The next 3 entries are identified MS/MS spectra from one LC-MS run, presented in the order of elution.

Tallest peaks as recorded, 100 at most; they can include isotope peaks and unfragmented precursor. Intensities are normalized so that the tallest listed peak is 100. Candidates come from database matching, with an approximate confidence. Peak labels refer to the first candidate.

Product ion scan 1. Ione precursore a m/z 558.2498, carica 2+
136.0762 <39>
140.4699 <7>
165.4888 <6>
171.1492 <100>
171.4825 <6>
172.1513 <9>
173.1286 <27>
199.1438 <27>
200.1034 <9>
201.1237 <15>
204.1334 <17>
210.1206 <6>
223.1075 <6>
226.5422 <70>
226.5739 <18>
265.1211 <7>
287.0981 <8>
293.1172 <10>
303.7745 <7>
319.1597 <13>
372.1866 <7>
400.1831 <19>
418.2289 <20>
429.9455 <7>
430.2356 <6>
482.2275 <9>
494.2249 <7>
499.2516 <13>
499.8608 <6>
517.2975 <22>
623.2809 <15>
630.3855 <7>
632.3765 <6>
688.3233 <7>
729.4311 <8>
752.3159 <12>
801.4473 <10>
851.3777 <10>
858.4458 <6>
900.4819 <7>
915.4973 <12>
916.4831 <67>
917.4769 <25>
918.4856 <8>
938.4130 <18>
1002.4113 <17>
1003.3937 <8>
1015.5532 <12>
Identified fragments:
494.2249 y4
752.3159 y6
1002.4113 y8
201.1237 b2
851.3777 y7-64
938.4130 y8-64
173.1286 a2
136.0762 imm Y
Hits:
1. ISYEEAM[Oxidation]EK (confident, 99%)
Chemical formula: C47H74N10O19S | Measured neutral mass: 1114.485 Da

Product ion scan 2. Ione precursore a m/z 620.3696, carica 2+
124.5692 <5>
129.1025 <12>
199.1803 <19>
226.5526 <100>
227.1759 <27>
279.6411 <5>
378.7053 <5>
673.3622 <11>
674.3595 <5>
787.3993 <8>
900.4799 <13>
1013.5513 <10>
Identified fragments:
673.3622 y6
787.3993 y7
900.4799 y8
1013.5513 y9
227.1759 b2
129.1025 y1-18
199.1803 a2
674.3595 y6 isotope
Hits:
1. ILILNPDNTVK (fairly confident, 90%)
Chemical formula: C56H98N14O17 | Measured neutral mass: 1238.725 Da

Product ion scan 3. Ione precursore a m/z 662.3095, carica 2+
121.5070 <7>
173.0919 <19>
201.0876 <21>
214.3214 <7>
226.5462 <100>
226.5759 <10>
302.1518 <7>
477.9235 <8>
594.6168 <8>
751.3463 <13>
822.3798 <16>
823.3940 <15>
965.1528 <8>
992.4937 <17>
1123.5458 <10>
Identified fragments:
751.3463 y6
822.3798 y7
992.4937 y9
1123.5458 y10
201.0876 b2
173.0919 a2
302.1518 int(MGL)
Hits:
1. AEMGLAMNEMVK (fairly confident, 90%)
Chemical formula: C54H94N14O18S3 | Measured neutral mass: 1322.604 Da

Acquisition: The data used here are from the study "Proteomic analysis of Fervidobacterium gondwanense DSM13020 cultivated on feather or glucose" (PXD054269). The sample comes from Fervidobacterium gondwanense DSM 13020. Sample details: strain: DSM 13020; genome: CP126501. For digestion, trypsin was used. Instrument: Orbitrap Exploris 480.